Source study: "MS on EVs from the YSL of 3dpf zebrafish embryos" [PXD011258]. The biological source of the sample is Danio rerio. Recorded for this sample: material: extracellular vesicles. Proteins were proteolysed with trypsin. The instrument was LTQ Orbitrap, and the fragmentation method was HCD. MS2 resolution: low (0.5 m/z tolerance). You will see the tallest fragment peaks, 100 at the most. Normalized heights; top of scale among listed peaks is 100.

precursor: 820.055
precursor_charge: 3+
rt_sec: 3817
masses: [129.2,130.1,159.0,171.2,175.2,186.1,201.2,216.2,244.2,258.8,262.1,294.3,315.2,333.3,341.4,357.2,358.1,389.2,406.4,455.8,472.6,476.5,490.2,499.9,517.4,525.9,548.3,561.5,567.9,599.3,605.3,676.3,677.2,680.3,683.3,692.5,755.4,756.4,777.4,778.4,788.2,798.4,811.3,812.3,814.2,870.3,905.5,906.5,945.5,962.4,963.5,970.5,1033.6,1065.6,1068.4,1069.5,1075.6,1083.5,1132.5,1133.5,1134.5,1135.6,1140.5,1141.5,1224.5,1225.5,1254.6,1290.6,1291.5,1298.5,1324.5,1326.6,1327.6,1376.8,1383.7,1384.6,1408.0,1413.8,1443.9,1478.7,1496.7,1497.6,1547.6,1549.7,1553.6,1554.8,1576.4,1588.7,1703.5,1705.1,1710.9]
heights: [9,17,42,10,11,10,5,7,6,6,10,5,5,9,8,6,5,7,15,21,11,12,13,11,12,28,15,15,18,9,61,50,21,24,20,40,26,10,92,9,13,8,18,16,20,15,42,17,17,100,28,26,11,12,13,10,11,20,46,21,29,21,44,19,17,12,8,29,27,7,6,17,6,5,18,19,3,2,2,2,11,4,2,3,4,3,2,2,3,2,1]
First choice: LC[+57.0215]SGHQEASLGWGLGQTAGSQASR
Estimated probability: 98%
Modified residues: carbamidomethylation on C2
Molecular formula: C101H160N34O36S
Explained intensity: 59%
Bond coverage: 15 of 23
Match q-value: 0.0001
Source protein: Solute carrier family 3 member 2a (slc3a2a, F1QSI9)
Location: 305-328
Matched peaks: immonium W (159.0), y1 (175.2), y2-H2O (244.2), y2 (262.1), y3-H2O (315.2), y3 or a3 (333.3), y8 2+ (389.2), y5 (548.3), y6 (605.3), y7 (676.3), y7 13C (677.2), b6 (683.3), b13 2+ (692.5), y8 (777.4), y8 13C (778.4), y16 2+ (788.2), precursor-H2O 3+ (814.2), y9 (905.5), y9 13C (906.5), y10-NH3 (945.5), y10 (962.4), y10 13C (963.5), b9 (970.5), y11 (1075.6), b10 (1083.5), y12 (1132.5), y12 13C (1133.5), b11 (1140.5), b11 13C (1141.5), b12 (1326.6), b12 13C (1327.6), b13 (1383.7), b14-H2O (1478.7), b14 (1496.7), b14 13C (1497.6), b15 (1553.6)